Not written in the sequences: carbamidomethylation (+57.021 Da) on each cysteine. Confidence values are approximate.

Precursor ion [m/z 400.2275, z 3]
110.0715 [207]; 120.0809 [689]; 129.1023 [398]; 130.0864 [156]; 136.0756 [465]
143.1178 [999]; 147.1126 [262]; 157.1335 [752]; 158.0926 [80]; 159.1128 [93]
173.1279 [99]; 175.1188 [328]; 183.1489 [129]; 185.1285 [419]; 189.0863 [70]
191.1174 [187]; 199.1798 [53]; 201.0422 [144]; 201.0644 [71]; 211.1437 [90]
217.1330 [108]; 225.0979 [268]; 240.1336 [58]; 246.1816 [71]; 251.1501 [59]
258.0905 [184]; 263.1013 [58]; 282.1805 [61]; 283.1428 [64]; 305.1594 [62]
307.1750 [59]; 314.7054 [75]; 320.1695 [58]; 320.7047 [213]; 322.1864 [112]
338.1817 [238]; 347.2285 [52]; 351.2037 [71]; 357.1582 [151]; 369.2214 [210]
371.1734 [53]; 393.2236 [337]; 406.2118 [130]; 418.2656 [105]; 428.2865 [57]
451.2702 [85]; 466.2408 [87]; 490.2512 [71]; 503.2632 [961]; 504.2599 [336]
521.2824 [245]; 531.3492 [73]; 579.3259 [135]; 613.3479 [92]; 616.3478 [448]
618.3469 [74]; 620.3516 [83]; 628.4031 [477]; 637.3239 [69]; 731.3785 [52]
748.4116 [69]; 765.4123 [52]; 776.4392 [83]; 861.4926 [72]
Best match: ISHLQVQAFR
Posterior probability: 99%
Molecular formula: C54H87N17O14; Bonds covered: 7 of 9; Organism: Tenebrio molitor; Order taken from the database: I1-H3
Explained peaks: 110.07 imm H, 120.08 imm F, 158.09 y1-NH3, 173.13 a2, 175.12 y1, 217.13 b4-H2O++, 305.16 y2-NH3, 320.17 b3-H2O, 322.19 y2, 338.18 b3, 393.22 y3, 451.27 b4, 466.24 internal-SHLQ, 504.26 y4-NH3, 521.28 y4, 579.33 b5, 620.35 y5, 731.38 y6-NH3, 748.41 y6, 861.49 y7

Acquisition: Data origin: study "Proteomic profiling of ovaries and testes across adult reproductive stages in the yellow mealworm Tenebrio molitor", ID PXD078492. The sample comes from Tenebrio molitor. Peptides were generated by digestion with trypsin. Tandem mass spectra were obtained on Q Exactive HF by means of HCD fragmentation.